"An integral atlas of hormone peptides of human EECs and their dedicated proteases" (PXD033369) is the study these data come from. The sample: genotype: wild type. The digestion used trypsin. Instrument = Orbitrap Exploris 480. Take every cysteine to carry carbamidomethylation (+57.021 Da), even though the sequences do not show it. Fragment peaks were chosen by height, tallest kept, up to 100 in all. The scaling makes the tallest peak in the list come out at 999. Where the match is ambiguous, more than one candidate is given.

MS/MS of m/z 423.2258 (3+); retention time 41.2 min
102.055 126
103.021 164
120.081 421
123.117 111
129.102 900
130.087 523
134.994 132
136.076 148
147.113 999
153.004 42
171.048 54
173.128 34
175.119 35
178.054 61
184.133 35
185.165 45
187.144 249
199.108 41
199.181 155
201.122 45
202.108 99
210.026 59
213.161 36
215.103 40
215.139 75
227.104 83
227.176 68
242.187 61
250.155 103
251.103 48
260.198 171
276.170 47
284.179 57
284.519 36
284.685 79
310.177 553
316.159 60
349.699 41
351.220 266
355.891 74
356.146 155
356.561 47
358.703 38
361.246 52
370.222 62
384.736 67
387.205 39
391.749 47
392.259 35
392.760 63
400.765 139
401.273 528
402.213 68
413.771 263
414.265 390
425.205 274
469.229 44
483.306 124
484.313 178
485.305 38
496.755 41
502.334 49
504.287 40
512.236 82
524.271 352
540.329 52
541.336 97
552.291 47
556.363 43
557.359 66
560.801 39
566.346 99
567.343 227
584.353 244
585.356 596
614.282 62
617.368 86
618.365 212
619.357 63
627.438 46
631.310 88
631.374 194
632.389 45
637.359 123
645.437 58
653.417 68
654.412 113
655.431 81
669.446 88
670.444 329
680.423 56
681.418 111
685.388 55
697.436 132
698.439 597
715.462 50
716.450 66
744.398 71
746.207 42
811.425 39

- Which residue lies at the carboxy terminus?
  Lysine, symbol K.

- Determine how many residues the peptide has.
  10 residues.

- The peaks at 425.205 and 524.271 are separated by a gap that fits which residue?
  Measured gap 99.066 versus residue mass 99.068: a match to valine (V).

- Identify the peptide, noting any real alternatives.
  1. FKPEELVDYK: 99%

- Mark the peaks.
  y1 (147.113); y1-H2O (129.102); y2 (310.177); y1-NH3 (130.087); imm. F (120.081); y4 (524.271); y3 (425.205); internal-PEE (356.146); imm. Y (136.076); imm. E (102.055); y5 (637.359); b5 (631.310); b6 (744.398); b5-NH3 (614.282); b5++ (316.159); b2 (276.170); y9-NH3++ (552.291); internal-PEEL (469.229); y8++ (496.755); y9++ (560.801)

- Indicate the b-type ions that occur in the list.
  b2, b5 and b6.

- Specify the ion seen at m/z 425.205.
  At m/z 425.205 the ion is y3, which denotes the last 3 residues (DYK), charge 1+.

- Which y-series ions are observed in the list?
  y1, y2, y3, y4, y5, y8 and y9.